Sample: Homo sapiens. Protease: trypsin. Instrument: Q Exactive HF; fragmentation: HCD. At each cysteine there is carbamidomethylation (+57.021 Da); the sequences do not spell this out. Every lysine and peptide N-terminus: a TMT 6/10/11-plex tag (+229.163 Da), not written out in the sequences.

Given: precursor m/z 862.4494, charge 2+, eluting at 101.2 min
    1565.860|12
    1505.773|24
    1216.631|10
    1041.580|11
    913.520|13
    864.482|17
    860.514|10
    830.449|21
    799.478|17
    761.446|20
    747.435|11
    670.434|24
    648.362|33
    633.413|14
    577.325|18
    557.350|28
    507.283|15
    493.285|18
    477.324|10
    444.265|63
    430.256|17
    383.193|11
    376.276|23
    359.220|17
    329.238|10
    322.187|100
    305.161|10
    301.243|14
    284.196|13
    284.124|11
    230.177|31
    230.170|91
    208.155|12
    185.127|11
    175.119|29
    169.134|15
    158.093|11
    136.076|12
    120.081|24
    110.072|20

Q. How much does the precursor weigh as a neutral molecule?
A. It is 1722.884 Da, since (m/z − 1.00728) × 2 gives that value.

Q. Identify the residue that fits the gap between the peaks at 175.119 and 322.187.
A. It works out to 147.068, which fits phenylalanine (F) (residue mass 147.068).

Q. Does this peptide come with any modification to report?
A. Yes. To be listed: oxidation on M9.

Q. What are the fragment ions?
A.
ion	m/z
y1 +R	175.12
y2 +F	322.19
b1 +V	329.24
b2 +D	444.27
b3 +I	557.35
b4 +I	670.43
b5 +E	799.48
b6 +N	913.52
b7 +Q	1041.58
y1-NH3	158.09
y2-NH3	305.16
y10-CH4SO	1216.63
a1	301.24
precursor-CH4SO^2+	830.45
F immonium	120.08
whole tag	230.17

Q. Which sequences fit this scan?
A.
1. VDIIENQVM[Oxidation]DFR	0.99

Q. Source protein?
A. Glutathione S-transferase Mu 3 (GSTM3, P21266), residues 101 to 112.

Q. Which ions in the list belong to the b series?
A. b1, b2, b3, b4, b5, b6 and b7.

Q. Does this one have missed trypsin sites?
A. No site was missed.

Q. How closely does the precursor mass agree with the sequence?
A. Calc. m/z 862.4480, error +1.7 ppm.